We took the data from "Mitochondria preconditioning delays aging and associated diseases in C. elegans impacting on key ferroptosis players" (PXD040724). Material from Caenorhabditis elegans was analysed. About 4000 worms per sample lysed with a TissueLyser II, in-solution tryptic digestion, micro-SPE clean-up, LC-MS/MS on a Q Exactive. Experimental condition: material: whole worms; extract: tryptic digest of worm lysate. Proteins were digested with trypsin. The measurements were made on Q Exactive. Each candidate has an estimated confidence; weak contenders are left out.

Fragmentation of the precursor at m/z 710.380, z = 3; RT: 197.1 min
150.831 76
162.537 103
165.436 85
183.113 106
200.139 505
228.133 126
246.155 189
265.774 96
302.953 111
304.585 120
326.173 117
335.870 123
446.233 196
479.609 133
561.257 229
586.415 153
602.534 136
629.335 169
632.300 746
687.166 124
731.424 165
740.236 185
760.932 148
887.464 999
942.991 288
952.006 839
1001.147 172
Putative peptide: NLQFEIDRLIAALADAEAR (good, 90%)
Mods: none
Molecular formula: C93H153N27O30
Share of listed intensity explained: 35%
Bond coverage: 5 of 18
Source protein: Paramyosin (unc-15, P10567)
Residues: 516-534
Annotated peaks: 246.155 = y2 | 446.233 = y4 | 561.257 = y5 | 228.133 = b2 | 632.300 = b5 | 942.991 = y17-NH3²⁺ | 200.139 = a2